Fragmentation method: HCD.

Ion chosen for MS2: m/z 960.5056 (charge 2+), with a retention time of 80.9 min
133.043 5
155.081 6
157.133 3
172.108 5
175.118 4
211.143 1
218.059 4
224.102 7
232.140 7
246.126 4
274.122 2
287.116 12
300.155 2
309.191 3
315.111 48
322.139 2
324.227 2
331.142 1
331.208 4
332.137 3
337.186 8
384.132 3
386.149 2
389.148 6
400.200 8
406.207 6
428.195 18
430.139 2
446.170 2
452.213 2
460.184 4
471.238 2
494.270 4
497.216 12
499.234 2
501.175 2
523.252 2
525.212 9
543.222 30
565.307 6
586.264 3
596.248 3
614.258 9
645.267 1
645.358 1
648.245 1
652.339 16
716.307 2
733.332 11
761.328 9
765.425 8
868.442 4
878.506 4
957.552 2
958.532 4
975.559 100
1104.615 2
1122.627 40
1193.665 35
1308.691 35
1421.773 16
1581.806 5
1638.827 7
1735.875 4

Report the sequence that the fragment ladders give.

The precursor, m/z 960.5056 with charge state 2+, has neutral mass 1918.997 Da.

Reading the y ions from the C-terminus, with water plus a proton (19.018) as the start:
y1 175.118: +156.100 = R
y2 232.140: +57.022 = G
y3 331.208: +99.068 = V
y4 494.270: +163.062 = Y
y5 565.307: +71.037 = A
y6 652.339: +87.032 = S
y7 765.425: +113.086 = L/I
y8 878.506: +113.081 = L/I
y9 975.559: +97.053 = P
y10 1122.627: +147.068 = F
y11 1193.665: +71.038 = A
y12 1308.691: +115.026 = D
y13 1421.773: +113.082 = L/I
y14 1581.806: +160.033 = C(+57.02)
y15 1638.827: +57.021 = G
y16 1735.875: +97.048 = P
End of the y ladder to MH+: 184.13 = a gap consistent with A + L/I

Combined: {184.13}PGC[Carbamidomethyl]LDAFPLLSAYVGR. These steps give only the mass of each gap. Read L as L or I.

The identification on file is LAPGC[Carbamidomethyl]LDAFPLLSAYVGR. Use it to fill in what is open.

184.13 = LA (calculated 184.121)
The peptide's calculated mass is 1918.998 Da.

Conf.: confident, 99%
Annotated peaks: 975.559 [y9] | 315.111 [int(PGC[Carbamidomethyl])] | 1122.627 [y10] | 1193.665 [y11] | 1308.691 [y12] | 543.222 [int(PGC[Carbamidomethyl]LD)] | 428.195 [int(PGC[Carbamidomethyl]L)] | 652.339 [y6] | 1421.773 [y13] | 614.258 [int(PGC[Carbamidomethyl]LDA)] | 765.425 [y7] | 1638.827 [y15] | 232.140 [y2] | 565.307 [y5] | 389.148 [int(C[Carbamidomethyl]LD)] | 155.081 [int(PG)] | 133.043 [immonium C(cam)] | 1581.806 [y14] | 878.506 [y8] | 460.184 [int(C[Carbamidomethyl]LDA)] | 1735.875 [y16] | 246.126 [int(C[Carbamidomethyl]L-CO)] | 175.118 [y1] | 494.270 [y4] | 868.442 [y16 2+] | 958.532 [y9-NH3] | 218.059 [int(GC[Carbamidomethyl])] | 331.208 [y3] | 157.133 [a2] | 274.122 [int(C[Carbamidomethyl]L)] | 446.170 [int(GC[Carbamidomethyl]LD)] | 300.155 [int(LDA)] | 957.552 [y9-H2O] | 386.149 [int(APGC[Carbamidomethyl])] | 471.238 [a5] | 1104.615 [y10-H2O] | 324.227 [int(PLL)] | 499.234 [b5] | 322.139 [int(SAY)] | 331.142 [int(GC[Carbamidomethyl]L)] | 645.358 [int(PLLSAY)] | 211.143 [int(PL)]